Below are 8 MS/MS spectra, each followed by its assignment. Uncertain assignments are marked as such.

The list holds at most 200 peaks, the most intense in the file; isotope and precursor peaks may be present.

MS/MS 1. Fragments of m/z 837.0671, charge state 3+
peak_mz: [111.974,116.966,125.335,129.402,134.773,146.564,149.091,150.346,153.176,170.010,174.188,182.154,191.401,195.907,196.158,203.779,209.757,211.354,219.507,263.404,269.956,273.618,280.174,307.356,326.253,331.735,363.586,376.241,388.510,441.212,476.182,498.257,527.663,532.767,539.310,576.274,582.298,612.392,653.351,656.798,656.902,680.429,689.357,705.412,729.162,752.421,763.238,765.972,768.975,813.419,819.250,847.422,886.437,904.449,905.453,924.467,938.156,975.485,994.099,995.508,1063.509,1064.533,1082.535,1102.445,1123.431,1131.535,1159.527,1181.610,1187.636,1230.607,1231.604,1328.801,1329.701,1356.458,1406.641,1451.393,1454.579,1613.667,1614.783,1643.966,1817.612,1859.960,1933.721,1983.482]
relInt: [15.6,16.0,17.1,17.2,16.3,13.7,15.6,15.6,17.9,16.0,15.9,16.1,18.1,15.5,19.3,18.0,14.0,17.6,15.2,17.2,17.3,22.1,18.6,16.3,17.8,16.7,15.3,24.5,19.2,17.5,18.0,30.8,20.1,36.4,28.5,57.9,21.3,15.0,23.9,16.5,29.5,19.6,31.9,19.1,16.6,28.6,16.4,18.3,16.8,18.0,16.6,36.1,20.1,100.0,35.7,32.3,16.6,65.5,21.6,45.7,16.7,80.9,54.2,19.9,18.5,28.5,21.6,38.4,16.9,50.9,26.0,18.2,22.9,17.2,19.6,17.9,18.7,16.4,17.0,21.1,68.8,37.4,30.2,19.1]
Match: [iTRAQ8plex]-AYGGVGDASVVSS[Phospho]AGGTLGENTR, leaning / [iTRAQ8plex]-AYGGVGDASVVS[Phospho]SAGGTLGENTR, doubtful
These differ only in where the modification sits.
Observed mass: 2508.179 Da
Peaks accounted for under the best match: 576.274 (y5), 689.357 (y6), 847.422 (y8), 904.449 (y9), 975.485 (y10), 376.241 (b1), 539.310 (b2), 653.351 (b4), 752.421 (b5), 924.467 (b7), 995.508 (b8), 1082.535 (b9), 1181.610 (b10), 886.437 (y9-H2O), 1131.535 (y12-H3PO4), 1230.607 (y13-H3PO4), 1064.533 (b9-H2O), 905.453 (y9 isotope), 1231.604 (y13-H3PO4 isotope)

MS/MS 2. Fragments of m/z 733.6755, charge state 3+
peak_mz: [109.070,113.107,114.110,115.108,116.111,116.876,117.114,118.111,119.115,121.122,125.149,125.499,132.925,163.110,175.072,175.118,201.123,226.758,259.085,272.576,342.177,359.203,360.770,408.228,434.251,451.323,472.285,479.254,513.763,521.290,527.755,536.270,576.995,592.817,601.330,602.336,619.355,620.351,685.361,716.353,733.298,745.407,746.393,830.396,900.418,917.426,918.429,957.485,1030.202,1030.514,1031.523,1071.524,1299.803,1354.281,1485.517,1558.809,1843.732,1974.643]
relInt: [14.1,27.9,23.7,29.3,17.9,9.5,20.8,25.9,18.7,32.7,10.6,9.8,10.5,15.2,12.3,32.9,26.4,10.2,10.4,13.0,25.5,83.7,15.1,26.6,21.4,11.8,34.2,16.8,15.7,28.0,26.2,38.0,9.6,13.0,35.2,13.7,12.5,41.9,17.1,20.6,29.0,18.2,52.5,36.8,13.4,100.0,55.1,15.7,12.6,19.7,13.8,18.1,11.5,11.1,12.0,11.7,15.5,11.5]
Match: no confident match
Observed mass: 2198.005 Da

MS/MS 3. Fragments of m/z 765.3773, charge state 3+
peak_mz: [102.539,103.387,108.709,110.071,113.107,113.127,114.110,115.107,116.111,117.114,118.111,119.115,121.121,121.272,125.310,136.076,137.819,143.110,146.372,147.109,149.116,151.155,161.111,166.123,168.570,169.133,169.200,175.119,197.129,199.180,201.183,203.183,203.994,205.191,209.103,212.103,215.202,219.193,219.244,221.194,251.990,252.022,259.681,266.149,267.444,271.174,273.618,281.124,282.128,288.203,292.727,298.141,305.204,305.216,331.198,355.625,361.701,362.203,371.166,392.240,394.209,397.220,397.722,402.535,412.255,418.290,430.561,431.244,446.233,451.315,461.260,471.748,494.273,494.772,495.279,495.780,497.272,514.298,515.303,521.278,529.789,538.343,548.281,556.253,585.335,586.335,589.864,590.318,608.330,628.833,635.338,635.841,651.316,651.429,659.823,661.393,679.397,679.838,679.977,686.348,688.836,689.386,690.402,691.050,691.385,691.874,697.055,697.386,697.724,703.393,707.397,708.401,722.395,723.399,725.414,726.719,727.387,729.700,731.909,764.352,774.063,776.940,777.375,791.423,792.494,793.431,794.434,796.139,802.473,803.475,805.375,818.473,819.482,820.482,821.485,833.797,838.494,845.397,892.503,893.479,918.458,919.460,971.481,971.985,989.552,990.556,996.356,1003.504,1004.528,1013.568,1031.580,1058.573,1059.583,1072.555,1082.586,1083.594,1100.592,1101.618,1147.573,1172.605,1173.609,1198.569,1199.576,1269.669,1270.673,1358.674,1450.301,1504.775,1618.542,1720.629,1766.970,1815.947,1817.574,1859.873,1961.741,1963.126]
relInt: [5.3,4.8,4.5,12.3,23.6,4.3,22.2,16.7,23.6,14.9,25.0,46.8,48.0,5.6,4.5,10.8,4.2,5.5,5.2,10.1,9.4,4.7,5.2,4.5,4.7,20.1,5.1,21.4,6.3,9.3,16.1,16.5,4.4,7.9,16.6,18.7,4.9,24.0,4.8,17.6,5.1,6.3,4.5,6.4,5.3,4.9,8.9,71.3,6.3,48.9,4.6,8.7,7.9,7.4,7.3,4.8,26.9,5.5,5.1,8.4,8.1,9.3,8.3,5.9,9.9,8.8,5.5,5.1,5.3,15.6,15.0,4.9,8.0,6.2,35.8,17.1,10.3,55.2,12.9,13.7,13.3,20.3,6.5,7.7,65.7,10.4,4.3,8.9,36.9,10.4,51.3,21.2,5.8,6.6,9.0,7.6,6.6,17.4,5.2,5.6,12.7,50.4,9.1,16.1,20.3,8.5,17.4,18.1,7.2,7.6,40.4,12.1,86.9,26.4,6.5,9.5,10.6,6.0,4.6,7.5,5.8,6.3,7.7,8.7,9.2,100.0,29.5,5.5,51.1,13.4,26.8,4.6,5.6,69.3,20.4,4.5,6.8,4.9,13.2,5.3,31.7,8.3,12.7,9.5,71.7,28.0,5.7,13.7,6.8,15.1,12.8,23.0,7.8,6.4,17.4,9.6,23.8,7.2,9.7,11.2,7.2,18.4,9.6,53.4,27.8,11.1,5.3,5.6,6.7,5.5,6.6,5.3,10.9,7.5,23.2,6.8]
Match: [iTRAQ8plex]-SS[Phospho]FVLP[Oxidation]GGC[Carbamidomethyl]PVAHAPELR, fairly confident
Observed mass: 2293.110 Da
Peaks accounted for: 175.119 (y1), 288.203 (y2), 514.298 (y4), 585.335 (y5), 722.395 (y6), 361.701 (y6++), 793.431 (y7), 397.220 (y7++), 892.503 (y8), 989.552 (y9), 495.279 (y9++), 688.836 (y13++), 805.375 (b4), 918.458 (b5), 271.174 (y2-NH3), 497.272 (y4-NH3), 1358.674 (y13-H2O), 679.838 (y13-H2O++), 608.330 (b3-H3PO4), 707.397 (b4-H3PO4), 820.482 (b5-H3PO4), 1859.873 (b15-H2O), 777.375 (a4), 1147.573 (precursor++), 169.133 (PV-CO internal), 197.129 (PV internal), 209.103 (AH internal), 298.141 (APE internal), 110.071 (immonium H), 305.216 (cleaved tag), 113.107 (reporter), 114.110 (reporter), 115.107 (reporter), 116.111 (reporter), 117.114 (reporter), 118.111 (reporter), 119.115 (reporter), 121.121 (reporter), 362.203 (y6++ isotope), 397.722 (y7++ isotope), 495.780 (y9++ isotope), 515.303 (y4 isotope), 586.335 (y5 isotope), 708.401 (b4-H3PO4 isotope), 723.399 (y6 isotope), 794.434 (y7 isotope), 821.485 (b5-H3PO4 isotope), 919.460 (b5 isotope), 990.556 (y9 isotope)

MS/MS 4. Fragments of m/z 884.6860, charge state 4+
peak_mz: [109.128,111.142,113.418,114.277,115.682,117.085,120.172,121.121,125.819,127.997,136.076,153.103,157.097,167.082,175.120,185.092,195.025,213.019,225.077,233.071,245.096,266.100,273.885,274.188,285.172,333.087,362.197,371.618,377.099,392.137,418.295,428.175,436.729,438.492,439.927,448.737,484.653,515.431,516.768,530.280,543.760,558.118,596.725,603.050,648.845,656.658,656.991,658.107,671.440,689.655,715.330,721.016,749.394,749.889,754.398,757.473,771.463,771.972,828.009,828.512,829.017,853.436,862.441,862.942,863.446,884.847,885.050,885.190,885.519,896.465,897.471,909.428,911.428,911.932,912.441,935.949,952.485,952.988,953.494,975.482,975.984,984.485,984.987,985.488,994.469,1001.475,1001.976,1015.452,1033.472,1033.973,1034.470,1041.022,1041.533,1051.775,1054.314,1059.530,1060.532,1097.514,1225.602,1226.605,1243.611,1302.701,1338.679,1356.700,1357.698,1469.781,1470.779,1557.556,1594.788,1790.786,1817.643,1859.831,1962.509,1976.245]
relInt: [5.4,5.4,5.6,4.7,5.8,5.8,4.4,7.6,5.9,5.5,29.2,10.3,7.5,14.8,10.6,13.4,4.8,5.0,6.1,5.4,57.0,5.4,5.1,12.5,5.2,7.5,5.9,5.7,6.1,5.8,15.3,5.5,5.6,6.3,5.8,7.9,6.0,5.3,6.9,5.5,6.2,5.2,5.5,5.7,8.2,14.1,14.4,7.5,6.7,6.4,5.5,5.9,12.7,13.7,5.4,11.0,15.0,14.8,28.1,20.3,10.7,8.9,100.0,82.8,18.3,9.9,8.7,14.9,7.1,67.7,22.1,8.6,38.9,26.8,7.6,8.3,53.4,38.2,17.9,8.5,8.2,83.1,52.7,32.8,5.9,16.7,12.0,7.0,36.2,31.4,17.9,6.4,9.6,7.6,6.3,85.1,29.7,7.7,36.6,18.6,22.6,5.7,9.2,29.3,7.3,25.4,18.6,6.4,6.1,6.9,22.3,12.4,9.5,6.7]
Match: not identified
Observed mass: 3534.715 Da

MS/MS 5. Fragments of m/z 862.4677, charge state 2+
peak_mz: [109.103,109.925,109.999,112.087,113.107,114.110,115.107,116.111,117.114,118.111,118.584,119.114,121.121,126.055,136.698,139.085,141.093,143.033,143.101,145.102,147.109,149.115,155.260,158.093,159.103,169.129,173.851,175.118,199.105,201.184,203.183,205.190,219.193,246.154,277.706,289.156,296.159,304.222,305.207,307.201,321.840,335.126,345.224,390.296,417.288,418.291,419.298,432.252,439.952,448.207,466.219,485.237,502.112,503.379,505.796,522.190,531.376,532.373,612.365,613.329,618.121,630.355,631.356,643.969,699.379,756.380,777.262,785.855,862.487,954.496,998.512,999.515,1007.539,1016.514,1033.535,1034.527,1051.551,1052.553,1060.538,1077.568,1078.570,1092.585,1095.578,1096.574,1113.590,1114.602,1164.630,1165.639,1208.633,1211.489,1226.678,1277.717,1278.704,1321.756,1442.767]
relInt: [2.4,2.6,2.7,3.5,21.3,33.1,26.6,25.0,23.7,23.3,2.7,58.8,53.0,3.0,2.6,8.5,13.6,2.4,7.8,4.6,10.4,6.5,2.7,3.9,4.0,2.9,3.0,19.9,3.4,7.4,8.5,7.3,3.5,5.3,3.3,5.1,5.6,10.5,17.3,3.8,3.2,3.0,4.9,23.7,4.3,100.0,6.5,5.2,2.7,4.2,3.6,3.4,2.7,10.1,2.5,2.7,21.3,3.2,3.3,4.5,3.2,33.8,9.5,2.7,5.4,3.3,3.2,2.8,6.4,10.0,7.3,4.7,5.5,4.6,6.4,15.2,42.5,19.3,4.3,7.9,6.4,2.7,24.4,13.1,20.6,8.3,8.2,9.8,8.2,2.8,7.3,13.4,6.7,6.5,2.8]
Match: [iTRAQ8plex]-LLPPTTS[Phospho]PTSVAR, fairly confident / [iTRAQ8plex]-LLPPT[Phospho]TSPTSVAR, doubtful / [iTRAQ8plex]-LLPPTT[Phospho]SPTSVAR, doubtful
These differ only in where the modification sits.
Observed mass: 1722.921 Da
Peaks accounted for under the best match: 175.118 (y1), 246.154 (y2), 345.224 (y3), 432.252 (y4), 630.355 (y6), 418.291 (b1), 531.376 (b2), 158.093 (y1-NH3), 613.329 (y6-NH3), 699.379 (y7-H3PO4), 998.512 (y10-H3PO4), 1095.578 (y11-H3PO4), 1208.633 (y12-H3PO4), 390.296 (a1), 503.379 (a2), 199.105 (PT internal), 296.159 (PPT internal), 112.087 (immonium R-NH3), 305.207 (cleaved tag), 113.107 (reporter), 114.110 (reporter), 115.107 (reporter), 116.111 (reporter), 117.114 (reporter), 118.111 (reporter), 119.114 (reporter), 121.121 (reporter), 419.298 (b1 isotope), 532.373 (b2 isotope), 631.356 (y6 isotope), 999.515 (y10-H3PO4 isotope), 1096.574 (y11-H3PO4 isotope)

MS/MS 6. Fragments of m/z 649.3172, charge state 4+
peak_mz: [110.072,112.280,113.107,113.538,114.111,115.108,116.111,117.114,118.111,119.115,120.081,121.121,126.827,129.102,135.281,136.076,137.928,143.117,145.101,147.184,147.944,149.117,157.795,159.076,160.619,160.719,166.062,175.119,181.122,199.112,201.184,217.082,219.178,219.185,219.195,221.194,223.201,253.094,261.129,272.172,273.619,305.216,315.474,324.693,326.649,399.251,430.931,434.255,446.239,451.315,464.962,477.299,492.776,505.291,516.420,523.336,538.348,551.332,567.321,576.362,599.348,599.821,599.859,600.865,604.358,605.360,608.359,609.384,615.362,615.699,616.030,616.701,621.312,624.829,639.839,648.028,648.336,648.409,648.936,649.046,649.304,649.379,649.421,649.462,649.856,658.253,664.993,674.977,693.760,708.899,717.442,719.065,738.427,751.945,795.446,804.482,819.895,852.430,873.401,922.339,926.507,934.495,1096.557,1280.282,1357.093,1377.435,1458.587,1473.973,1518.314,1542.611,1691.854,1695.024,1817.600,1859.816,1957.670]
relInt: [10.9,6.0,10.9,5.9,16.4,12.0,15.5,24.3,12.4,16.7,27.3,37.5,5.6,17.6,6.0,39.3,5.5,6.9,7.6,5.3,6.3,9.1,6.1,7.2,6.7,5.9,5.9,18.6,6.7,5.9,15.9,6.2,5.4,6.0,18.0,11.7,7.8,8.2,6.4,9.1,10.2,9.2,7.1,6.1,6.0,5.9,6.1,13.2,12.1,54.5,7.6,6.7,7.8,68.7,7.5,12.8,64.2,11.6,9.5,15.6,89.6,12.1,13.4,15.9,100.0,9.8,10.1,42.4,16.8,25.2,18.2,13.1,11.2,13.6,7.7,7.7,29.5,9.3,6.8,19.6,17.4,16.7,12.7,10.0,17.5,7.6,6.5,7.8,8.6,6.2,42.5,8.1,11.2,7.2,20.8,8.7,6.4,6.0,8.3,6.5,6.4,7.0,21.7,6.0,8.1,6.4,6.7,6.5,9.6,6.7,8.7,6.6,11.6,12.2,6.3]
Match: [iTRAQ8plex]-EAVLST[Phospho]DTFNSSYGEASK[iTRAQ8plex], doubtful / [iTRAQ8plex]-EAVLSTDTFNS[Phospho]SYGEASK[iTRAQ8plex], doubtful / [iTRAQ8plex]-EAVLSTDT[Phospho]FNSSYGEASK[iTRAQ8plex], doubtful / [iTRAQ8plex]-EAVLSTDTFNSS[Phospho]YGEASK[iTRAQ8plex], doubtful
These differ only in where the modification sits.
Observed mass: 2593.240 Da
Peaks accounted for under the best match: 451.315 (y1), 538.348 (y2), 609.384 (y3), 738.427 (y4), 795.446 (y5), 434.255 (b1), 505.291 (b2), 604.358 (b3), 717.442 (b4), 477.299 (a2), 576.362 (a3), 159.076 (AS internal), 217.082 (DT internal), 136.076 (immonium Y), 305.216 (cleaved tag), 113.107 (reporter), 114.111 (reporter), 115.108 (reporter), 116.111 (reporter), 117.114 (reporter), 118.111 (reporter), 119.115 (reporter), 121.121 (reporter), 605.360 (b3 isotope)

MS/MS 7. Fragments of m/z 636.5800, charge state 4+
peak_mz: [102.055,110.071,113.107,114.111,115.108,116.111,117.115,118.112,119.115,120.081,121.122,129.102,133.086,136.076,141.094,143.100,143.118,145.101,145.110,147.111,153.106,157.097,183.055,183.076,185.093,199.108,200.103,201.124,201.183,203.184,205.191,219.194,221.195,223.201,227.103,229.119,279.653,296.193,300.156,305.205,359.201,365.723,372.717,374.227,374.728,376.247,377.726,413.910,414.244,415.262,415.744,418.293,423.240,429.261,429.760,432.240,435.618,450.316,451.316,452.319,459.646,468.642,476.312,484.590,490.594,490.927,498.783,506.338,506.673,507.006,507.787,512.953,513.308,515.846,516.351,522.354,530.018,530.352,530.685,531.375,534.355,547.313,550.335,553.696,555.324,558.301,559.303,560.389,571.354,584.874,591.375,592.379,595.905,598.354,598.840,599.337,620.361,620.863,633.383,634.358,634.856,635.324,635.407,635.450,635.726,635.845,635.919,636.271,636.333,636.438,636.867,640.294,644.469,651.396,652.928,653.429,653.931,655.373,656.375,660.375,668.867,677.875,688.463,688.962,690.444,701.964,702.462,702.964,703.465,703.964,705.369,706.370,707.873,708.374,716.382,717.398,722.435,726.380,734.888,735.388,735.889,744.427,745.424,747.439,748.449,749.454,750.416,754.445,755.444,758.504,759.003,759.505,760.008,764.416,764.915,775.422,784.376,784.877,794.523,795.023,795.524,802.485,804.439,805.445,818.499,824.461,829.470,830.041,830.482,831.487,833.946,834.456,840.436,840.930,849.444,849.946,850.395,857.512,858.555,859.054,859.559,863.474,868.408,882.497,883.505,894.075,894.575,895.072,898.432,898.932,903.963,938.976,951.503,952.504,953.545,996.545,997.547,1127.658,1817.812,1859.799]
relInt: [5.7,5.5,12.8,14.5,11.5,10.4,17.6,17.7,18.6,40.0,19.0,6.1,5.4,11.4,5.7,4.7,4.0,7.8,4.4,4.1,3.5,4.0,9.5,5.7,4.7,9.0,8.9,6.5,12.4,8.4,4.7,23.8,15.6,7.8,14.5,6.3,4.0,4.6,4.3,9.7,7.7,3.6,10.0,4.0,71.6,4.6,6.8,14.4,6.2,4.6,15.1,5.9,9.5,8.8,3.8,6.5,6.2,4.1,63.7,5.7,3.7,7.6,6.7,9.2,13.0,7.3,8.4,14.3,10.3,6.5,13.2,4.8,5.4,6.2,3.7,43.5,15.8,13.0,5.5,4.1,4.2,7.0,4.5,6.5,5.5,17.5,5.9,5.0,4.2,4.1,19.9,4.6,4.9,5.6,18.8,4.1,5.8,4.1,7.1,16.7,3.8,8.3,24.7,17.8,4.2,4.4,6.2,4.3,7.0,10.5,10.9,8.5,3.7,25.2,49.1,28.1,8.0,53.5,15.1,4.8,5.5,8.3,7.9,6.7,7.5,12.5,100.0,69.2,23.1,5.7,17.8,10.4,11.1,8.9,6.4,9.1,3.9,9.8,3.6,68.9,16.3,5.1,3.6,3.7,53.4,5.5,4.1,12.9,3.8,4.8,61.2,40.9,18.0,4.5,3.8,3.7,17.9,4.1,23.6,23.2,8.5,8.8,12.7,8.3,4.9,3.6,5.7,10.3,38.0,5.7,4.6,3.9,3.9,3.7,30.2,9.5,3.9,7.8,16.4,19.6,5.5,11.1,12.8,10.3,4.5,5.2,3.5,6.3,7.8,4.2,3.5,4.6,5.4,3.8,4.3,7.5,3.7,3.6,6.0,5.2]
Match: [iTRAQ8plex]-AHFGLPS[Phospho]ISASDIDPEAK[iTRAQ8plex], tentative / [iTRAQ8plex]-AHFGLPSIS[Phospho]ASDIDPEAK[iTRAQ8plex], tentative
These differ only in where the modification sits.
Observed mass: 2542.291 Da
Peaks accounted for under the best match: 451.316 (y1), 522.354 (y2), 651.396 (y3), 748.449 (y4), 374.728 (y4++), 863.474 (y5), 432.240 (y5++), 376.247 (b1), 513.308 (b2), 660.375 (b3), 717.398 (b4), 359.201 (b4++), 830.482 (b5), 415.744 (b5++), 784.376 (b12++), 898.432 (b14++), 633.383 (y3-H2O), 365.723 (y4-H2O++), 423.240 (y5-H2O++), 716.382 (y11-H2O++), 996.545 (b7-H3PO4), 498.783 (b7-H3PO4++), 555.324 (b8-H3PO4++), 598.840 (b9-H3PO4++), 677.875 (b11-H3PO4++), 735.388 (b12-H3PO4++), 849.444 (b14-H3PO4++), 802.485 (a5), 102.055 (immonium E), 110.071 (immonium H), 113.107 (reporter), 114.111 (reporter), 115.108 (reporter), 116.111 (reporter), 117.115 (reporter), 118.112 (reporter), 119.115 (reporter), 121.122 (reporter), 452.319 (y1 isotope), 599.337 (b9-H3PO4++ isotope), 735.889 (b12-H3PO4++ isotope), 749.454 (y4 isotope), 784.877 (b12++ isotope), 831.487 (b5 isotope), 849.946 (b14-H3PO4++ isotope), 898.932 (b14++ isotope), 997.547 (b7-H3PO4 isotope)

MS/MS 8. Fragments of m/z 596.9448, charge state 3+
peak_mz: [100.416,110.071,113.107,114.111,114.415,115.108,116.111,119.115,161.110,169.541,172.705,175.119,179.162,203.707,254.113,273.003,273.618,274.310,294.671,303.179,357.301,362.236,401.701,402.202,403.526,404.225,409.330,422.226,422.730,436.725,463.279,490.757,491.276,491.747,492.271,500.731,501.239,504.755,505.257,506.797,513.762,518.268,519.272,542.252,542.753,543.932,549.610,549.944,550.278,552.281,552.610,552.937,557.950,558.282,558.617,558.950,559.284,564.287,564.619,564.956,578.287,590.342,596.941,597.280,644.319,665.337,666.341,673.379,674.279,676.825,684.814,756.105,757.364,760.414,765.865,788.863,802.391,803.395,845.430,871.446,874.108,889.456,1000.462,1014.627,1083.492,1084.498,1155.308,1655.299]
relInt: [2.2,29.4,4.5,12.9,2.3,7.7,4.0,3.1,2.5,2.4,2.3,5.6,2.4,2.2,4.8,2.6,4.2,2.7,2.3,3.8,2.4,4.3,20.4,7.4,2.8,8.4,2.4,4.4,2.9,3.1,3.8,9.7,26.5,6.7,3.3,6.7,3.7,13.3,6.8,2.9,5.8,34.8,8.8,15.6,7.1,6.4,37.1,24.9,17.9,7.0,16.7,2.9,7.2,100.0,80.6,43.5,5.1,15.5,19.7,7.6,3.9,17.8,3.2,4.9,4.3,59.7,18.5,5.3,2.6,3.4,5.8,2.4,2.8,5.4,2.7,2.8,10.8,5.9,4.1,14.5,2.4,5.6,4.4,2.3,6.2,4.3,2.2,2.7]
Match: [iTRAQ8plex]-GEVTS[Phospho]EHFNTAGR, fairly confident / [iTRAQ8plex]-GEVT[Phospho]SEHFNTAGR, doubtful
These differ only in where the modification sits.
Observed mass: 1787.813 Da
Peaks accounted for under the best match: 175.119 (y1), 303.179 (y3), 404.225 (y4), 518.268 (y5), 665.337 (y6), 802.391 (y7), 401.701 (y7++), 362.236 (b1), 491.276 (b2), 590.342 (b3), 501.239 (y5-NH3), 1000.462 (y9-H3PO4), 500.731 (y9-H3PO4++), 673.379 (b4-H2O), 760.414 (b5-H3PO4), 889.456 (b6-H3PO4), 513.762 (b7-H3PO4++), 644.319 (b9-H3PO4++), 463.279 (a2), 564.287 (precursor-H3PO4+++), 596.941 (precursor+++), 110.071 (immonium H), 113.107 (reporter), 114.111 (reporter), 115.108 (reporter), 116.111 (reporter), 119.115 (reporter), 402.202 (y7++ isotope), 492.271 (b2 isotope), 519.272 (y5 isotope), 564.619 (precursor-H3PO4+++ isotope), 564.956 (precursor-H3PO4+++ 2nd isotope), 597.280 (precursor+++ isotope), 666.341 (y6 isotope), 803.395 (y7 isotope)

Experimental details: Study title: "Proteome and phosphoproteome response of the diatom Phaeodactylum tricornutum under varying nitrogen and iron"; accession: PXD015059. Organism of origin: Phaeodactylum tricornutum. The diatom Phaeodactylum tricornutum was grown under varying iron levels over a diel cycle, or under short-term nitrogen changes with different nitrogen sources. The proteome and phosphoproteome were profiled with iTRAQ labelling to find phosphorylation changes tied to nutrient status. Tandem mass spectra were obtained on LTQ Orbitrap Velos.